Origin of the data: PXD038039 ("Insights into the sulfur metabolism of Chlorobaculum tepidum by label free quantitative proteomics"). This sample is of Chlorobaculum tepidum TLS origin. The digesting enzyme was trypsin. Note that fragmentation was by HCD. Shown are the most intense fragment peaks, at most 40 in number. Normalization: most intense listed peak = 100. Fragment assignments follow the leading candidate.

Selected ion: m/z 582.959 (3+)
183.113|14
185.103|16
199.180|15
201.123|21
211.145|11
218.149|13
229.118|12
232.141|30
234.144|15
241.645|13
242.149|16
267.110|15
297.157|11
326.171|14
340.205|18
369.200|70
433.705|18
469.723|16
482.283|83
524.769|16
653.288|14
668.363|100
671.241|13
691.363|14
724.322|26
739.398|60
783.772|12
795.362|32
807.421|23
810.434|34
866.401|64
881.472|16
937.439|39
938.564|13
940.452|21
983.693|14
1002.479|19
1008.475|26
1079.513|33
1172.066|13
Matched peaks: y2 +GR (232.141) | y3 +H (369.200) | y3^2 (185.103) | y4 +L (482.283) | y4^2 (241.645) | y5 +W (668.363) | y6 +A (739.398) | y7 +A (810.434) | y8 +A (881.472) | b6 (653.288) | b7 +A (724.322) | b8 +A (795.362) | b9 +A (866.401) | b9^2 (433.705) | b10 +A (937.439) | b11 +A (1008.475) | b12 +A (1079.513) | y5-17^2 (326.171) | internal LD-28 (201.123) | internal LD (229.118) | internal HE (267.110)
Call: GLDTHEAAAAAAWLHGR (confidence 0.99)
Calculated mass: 1745.8598 Da
Matched intensity: 72%
Cleavages seen: 10 of 16
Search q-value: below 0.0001
From protein: Bifunctional NAD(P)H-hydrate repair enzyme (nnrE, Q8KD16)
Residues: 478-494
Organism: Chlorobaculum tepidum
Order not fixed by the main ion series: G1-E6, G16-R17